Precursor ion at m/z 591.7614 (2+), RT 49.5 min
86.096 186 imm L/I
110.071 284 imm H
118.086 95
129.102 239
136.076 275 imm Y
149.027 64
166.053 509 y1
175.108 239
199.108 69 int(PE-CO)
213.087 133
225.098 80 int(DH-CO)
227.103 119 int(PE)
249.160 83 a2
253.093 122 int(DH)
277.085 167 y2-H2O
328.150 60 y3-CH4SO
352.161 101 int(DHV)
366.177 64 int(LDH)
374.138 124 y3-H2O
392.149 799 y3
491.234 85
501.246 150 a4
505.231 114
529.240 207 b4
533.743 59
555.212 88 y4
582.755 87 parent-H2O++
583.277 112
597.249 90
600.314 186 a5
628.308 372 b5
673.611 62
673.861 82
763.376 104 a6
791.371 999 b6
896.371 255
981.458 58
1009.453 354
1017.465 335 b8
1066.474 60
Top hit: YLDHVYPEM(+15.99) - 99%
Chemical formula: C54H75N11O17S
Monoisotopic mass: 1181.5063 Da
Share of listed intensity explained: 73%
Bond coverage: 4 of 8
From protein: Polypeptide N-acetylgalactosaminyltransferase 17 (GALNT17, Q6IS24)
Protein positions: 449-457
Species: Homo sapiens
Observed mass: 1181.508 Da
Residues whose order the peaks leave open: Y1-H4, P7-E8

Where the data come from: Sample species: Homo sapiens. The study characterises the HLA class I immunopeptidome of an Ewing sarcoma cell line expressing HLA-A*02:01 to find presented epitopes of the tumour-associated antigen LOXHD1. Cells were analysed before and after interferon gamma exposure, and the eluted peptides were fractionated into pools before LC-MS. Conditions of this sample: run type: fraction series; strain: SK-N-MC expressing HLA-A*02:01; material: cells; health: Ewing sarcoma; treatment: interferon gamma; dose: 100 IU/mL; time: 24 h; extract: HLA class I peptides (bb7.2 immunoprecipitation); fraction: 10. These are peptides measured without any protease digest. Fragment spectra were generated by HCD and measured on Orbitrap Fusion.